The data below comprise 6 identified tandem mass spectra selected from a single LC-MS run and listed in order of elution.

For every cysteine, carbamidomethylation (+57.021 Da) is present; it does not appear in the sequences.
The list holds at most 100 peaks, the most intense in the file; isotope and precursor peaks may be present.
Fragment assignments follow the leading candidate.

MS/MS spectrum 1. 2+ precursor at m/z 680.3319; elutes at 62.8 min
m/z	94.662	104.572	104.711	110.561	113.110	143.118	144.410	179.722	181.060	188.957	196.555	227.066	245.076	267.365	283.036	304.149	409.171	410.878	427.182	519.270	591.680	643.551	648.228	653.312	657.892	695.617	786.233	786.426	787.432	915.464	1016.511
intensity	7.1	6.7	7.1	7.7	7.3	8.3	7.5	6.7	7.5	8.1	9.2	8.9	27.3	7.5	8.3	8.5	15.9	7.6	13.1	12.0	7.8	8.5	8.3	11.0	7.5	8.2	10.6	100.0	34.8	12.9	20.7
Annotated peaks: 519.270 y4+, 786.426 y7+, 915.464 y8+, 1016.511 y9+, 245.076 b2+, 227.066 b2-H2O+, 427.182 b4-H2O+, 787.432 y7+ 13C
Call: EDVTEPAVCALR (good, 90%)
Error: -0.6 ppm; Explained intensity: 54%; Observed mass: 1358.649 Da

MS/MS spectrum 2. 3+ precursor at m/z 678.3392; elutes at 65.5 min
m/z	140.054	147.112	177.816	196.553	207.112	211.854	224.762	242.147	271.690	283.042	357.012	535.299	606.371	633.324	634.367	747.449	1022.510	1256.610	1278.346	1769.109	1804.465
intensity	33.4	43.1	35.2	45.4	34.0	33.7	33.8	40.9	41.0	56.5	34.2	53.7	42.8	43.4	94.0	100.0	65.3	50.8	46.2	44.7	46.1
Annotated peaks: 147.112 y1+, 535.299 b5+, 634.367 b6+, 747.449 b7+, 1022.510 b9+, 633.324 b11++, 606.371 a6+
Call: (pyro)-QGRPIVICDKDDYETIK (good, 90%)
Error: +1.1 ppm; Explained intensity: 43%; Observed mass: 2031.996 Da

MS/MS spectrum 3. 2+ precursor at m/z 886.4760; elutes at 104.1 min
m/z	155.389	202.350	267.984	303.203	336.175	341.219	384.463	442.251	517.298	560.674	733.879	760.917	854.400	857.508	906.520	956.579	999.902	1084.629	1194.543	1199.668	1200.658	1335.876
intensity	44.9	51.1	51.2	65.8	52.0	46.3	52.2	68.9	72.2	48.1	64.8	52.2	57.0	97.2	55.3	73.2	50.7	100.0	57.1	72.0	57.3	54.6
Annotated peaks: 303.203 y3+, 517.298 y5+, 857.508 y8+, 956.579 y9+, 1084.629 y10+, 1199.668 y11+, 341.219 int. VQL
Call: LGSSEVDQVQLVVDGVK (good, 90%)
Error: +0.6 ppm; Explained intensity: 39%; Observed mass: 1770.937 Da

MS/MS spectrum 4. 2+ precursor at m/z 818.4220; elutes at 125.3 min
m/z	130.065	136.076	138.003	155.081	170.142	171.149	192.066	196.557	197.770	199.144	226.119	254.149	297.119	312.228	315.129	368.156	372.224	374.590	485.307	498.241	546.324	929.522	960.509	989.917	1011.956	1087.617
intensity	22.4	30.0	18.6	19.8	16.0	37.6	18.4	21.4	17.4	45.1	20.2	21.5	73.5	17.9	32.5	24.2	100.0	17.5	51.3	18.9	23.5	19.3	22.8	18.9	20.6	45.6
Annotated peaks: 372.224 y3+, 485.307 y4+, 1087.617 y9+, 315.129 b3+, 297.119 b3-H2O+, 368.156 b4-H2O+, 226.119 int. PQ, 136.076 Y immonium
Call: EANAYNFILDLPQK (good, 90%)
Error: -0.6 ppm; Explained intensity: 49%; Observed mass: 1634.829 Da

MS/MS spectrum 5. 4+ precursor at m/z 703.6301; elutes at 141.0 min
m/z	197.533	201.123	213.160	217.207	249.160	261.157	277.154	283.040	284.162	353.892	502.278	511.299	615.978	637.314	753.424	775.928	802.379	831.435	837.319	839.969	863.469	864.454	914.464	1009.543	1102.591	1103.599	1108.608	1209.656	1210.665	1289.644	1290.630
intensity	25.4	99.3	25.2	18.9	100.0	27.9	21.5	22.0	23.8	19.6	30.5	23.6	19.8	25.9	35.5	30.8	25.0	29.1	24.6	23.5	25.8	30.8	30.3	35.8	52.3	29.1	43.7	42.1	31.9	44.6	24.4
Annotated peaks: 261.157 y2+, 511.299 y4+, 753.424 y6+, 1009.543 y8+, 1108.608 y9+, 1209.656 y10+, 775.928 y13++, 201.123 b2+, 863.469 y7-H2O+, 864.454 y7-NH3+, 1210.665 y10+ 13C
Call: SLISVRNENTFLDLTVQQIEHLNK (good, 90%)
Error: -0.5 ppm; Explained intensity: 41%; Observed mass: 2810.491 Da

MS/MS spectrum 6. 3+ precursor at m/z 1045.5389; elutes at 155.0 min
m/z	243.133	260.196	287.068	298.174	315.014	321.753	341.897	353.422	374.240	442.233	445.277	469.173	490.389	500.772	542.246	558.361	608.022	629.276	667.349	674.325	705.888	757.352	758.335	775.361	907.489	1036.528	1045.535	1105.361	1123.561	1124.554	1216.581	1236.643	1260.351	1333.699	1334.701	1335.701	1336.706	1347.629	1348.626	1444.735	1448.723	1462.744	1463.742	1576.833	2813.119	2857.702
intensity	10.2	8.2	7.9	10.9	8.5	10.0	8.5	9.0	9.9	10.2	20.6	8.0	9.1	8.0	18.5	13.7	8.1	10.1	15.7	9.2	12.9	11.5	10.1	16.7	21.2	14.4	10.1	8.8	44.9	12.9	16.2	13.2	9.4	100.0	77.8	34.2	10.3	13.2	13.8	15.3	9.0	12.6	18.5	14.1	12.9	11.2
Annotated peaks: 260.196 y2+, 374.240 y3+, 445.277 y4+, 558.361 y5+, 907.489 y8+, 1036.528 y9+, 1123.561 y10+, 1236.643 y11+, 1333.699 y12+, 667.349 y12++, 1462.744 y13+, 775.361 b7+, 1216.581 b12+, 1347.629 b13+, 1444.735 y13-H2O+, 757.352 b7-H2O+, 758.335 b7-NH3+, 1045.535 prec+++, 243.133 int. LE, 298.174 int. PLS, 542.246 int. PLSED, 629.276 int. PLSEDS, 1334.701 y12+ 13C, 1335.701 y12+ 13C2, 1336.706 y12+ 13C3, 1348.626 b13+ 13C, 1463.742 y13+ 13C
Call: TSLLDNMIGVGDMVLLEPLSEDSFIANLK (good, 90%)
Error: +0.7 ppm; Explained intensity: 75%; Observed mass: 3133.595 Da

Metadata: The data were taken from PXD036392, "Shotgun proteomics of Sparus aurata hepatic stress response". The sample was obtained from Sparus aurata. Recorded for this sample: material: liver; trial: overcrowding; time: 54 days. Protease: trypsin. Data were collected on Q Exactive.